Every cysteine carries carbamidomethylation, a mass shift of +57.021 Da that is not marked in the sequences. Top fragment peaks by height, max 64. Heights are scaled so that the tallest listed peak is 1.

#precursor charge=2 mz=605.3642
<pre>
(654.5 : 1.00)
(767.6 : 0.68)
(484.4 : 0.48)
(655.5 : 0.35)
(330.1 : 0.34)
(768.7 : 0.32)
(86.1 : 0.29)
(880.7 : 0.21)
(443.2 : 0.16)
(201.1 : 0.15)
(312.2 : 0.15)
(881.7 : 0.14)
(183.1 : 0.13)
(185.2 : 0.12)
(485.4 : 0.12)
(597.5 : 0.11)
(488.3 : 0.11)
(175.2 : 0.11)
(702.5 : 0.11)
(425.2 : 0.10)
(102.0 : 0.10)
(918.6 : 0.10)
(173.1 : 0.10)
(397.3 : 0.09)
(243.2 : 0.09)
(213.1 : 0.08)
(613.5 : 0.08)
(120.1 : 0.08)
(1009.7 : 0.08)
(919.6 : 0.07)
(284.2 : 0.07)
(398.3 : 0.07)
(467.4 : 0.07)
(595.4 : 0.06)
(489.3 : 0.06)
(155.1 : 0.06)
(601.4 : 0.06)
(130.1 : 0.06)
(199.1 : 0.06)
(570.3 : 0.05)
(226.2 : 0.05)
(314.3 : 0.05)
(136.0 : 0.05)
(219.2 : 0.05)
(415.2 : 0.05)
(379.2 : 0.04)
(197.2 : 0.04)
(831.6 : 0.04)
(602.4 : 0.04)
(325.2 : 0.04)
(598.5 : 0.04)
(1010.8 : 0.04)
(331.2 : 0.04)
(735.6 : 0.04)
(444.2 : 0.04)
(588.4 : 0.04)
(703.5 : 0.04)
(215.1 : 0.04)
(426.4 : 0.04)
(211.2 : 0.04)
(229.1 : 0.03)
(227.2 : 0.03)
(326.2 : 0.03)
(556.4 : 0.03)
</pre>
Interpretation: EAEILGIPIVR (99%)
Modifications: none
Share of listed intensity explained: 75%
Bond coverage: 7 of 10
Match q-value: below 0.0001
Stretches of unproven order: E1-A2, P8-V10
Assigned peaks: y1 175.2, y4 484.4, y5 597.5, y6 654.5, y7 767.6, y8 880.7, y9 1009.7, b2 201.1, b3 330.1, b4 443.2, b5 556.4, b6 613.5, y4-NH3 467.4, b2-H2O 183.1, b3-H2O 312.2, b4-H2O 425.2, b6-H2O 595.4, b9-H2O 918.6, a1 102.0, a2 173.1, a4 415.2, imm(L/I) 86.1, b4-H2O isotope 426.4, b4 isotope 444.2, y4 isotope 485.4, y5 isotope 598.5, y6 isotope 655.5, y7 isotope 768.7, y8 isotope 881.7, b9-H2O isotope 919.6, y9 isotope 1010.8

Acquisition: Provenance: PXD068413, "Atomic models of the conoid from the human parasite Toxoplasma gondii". Biological source: Toxoplasma gondii. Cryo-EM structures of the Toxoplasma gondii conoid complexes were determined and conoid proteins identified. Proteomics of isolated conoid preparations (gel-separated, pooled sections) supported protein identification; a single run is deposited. The digest was prepared with trypsin. MS instrument: Orbitrap Eclipse. Expect fragment mass errors of up to 0.5 m/z.